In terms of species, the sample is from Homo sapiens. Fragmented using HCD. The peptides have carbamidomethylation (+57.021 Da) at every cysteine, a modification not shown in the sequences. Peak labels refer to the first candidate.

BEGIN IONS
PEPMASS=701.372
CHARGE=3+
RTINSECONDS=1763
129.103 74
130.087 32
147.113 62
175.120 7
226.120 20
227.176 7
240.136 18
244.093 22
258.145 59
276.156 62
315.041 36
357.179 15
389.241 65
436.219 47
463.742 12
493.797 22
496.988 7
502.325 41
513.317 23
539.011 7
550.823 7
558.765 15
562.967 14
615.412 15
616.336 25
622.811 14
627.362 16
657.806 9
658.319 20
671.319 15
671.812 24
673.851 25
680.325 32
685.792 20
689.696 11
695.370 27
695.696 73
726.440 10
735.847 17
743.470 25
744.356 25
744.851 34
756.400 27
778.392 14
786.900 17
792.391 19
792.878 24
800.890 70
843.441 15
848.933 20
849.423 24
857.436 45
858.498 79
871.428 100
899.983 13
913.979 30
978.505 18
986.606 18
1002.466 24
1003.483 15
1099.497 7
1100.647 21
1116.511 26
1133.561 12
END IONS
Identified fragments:
- 147.113: y1 +K
- 276.156: y2 +E
- 389.241: y3 +L
- 502.325: y4 +L
- 615.412: y5 +I
- 743.470: y6 +Q
- 858.498: y7 +D
- 986.606: y8 +K
- 493.797: y8²⁺
- 1100.647: y9 +N
- 550.823: y9²⁺
- 616.336: y10²⁺ +M
- 673.851: y11²⁺ +D
- 513.317: b4
- 627.362: b5 +N
- 756.400: b6 +E
- 871.428: b7 +D
- 436.219: b7²⁺
- 1002.466: b8 +M
- 1116.511: b9 +N
- 558.765: b9²⁺
- 622.811: b10²⁺ +K
- 680.325: b11²⁺ +D
- 744.356: b12²⁺ +Q
- 800.890: b13²⁺ +I
- 857.436: b14²⁺ +L
- 913.979: b15²⁺ +L
- 978.505: b16²⁺ +E
- 129.103: y1-H2O
- 130.087: y1-NH3
- 258.145: y2-H2O
- 726.440: y6-NH3
- 1099.497: b9-NH3
- 671.319: b11-H2O²⁺
- 671.812: b11-NH3²⁺
- 735.847: b12-NH3²⁺
- 792.391: b13-NH3²⁺
- 848.933: b14-NH3²⁺
- 843.441: a7
- 695.370: prec-H2O³⁺
- 695.696: prec-NH3³⁺
- 227.176: internal IL
- 244.093: internal EN
- 357.179: internal DQI
- 744.851: b12²⁺ M+1
Best match: RKVENEDMNKDQILLEK - very high, 99%
PTMs: none
Cleavages seen: 13 of 16
Source protein: Septin-2 (SEPTIN2, Q15019)
Position in protein: 309-325
Species: Homo sapiens
Neutral mass: 2101.094 Da
Stretches of unproven order: R1-E4